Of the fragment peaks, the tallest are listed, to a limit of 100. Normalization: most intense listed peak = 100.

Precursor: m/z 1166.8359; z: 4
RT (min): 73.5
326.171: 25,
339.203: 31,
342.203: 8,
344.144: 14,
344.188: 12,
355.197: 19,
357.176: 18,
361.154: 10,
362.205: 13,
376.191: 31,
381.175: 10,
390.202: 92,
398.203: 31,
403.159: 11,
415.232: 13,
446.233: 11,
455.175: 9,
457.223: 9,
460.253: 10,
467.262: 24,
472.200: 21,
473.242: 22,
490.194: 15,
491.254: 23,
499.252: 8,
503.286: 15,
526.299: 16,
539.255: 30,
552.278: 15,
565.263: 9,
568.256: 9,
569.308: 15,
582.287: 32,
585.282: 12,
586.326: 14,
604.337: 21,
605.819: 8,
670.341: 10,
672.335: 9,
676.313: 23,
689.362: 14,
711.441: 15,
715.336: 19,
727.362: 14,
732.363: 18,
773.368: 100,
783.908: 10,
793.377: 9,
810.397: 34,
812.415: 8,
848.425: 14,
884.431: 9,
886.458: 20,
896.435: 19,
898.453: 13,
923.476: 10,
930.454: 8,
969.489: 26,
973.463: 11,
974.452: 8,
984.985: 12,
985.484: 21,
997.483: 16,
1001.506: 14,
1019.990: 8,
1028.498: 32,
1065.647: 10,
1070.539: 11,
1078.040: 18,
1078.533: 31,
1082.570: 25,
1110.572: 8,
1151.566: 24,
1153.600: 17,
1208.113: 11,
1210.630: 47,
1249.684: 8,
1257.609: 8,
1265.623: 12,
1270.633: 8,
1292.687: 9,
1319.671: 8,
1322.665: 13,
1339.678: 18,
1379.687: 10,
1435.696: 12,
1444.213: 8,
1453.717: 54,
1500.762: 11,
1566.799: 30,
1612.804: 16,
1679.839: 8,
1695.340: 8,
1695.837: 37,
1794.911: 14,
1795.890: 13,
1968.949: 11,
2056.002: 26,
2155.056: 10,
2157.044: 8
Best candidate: EAAANNLK[Carboxymethyl]RLAEEFGPEWAMQHIIPQVLEMINNPHYLYR - 30%; another sequence or form - 70%
Measured neutral mass: 4663.314 Da
Fragment ions: y_5(2+) 376.19 | b_14(3+) 539.26 | b_11(2+) 605.82 | b_12(2+) 670.34 | y_12-17(2+) 773.37 | y_6 848.43 | b_11 1210.63 | y_31(3+) 1265.62 | b_12-17 1322.67 | b_12 1339.68 | b_31(2+) 1794.91 | b_37-18(2+) 2155.06

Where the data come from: Digestion was done with trypsin. Fragmentation was done with HCD.